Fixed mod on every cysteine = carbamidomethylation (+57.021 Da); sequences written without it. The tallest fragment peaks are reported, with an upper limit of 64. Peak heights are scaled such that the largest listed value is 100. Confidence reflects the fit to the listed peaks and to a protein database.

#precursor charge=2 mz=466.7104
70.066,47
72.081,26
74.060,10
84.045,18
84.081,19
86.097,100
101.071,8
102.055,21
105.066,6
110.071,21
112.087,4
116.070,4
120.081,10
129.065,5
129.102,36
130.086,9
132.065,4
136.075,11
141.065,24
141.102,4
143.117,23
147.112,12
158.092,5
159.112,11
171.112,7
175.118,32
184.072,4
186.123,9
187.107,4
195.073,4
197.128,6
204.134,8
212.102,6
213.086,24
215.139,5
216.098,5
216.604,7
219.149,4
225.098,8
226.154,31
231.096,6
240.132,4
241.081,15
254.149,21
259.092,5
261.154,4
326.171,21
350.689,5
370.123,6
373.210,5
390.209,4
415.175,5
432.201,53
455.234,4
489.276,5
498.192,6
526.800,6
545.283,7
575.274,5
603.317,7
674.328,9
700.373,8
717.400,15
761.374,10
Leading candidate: EEEIPCR - good, 95%
Calculated mass: 931.4069 Da
Error: -0.7 ppm
Cleavages seen: 4 of 6
Source protein: Disks large-associated protein 2 (Dlgap2, Q8BJ42)
Position in protein: 428-434
Precursor neutral mass: 931.406 Da
Fragment assignments:
175.118	y1 +R
432.201	y3 +PC
545.283	y4 +I
674.328	y5 +E
259.092	b2 +EE
158.092	y1-NH3
415.175	y3-NH3
241.081	b2-H2O
370.123	b3-H2O
102.055	a1
231.096	a2
70.066	imm. P
84.045	imm. E-H2O
86.097	imm. L/I
112.087	imm. R-NH3

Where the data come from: The sample originates from Mus musculus. Conditions of this sample: genotype: wild type. Digest: trypsin. Spectra were acquired by HCD fragmentation; the instrument was Q Exactive Plus.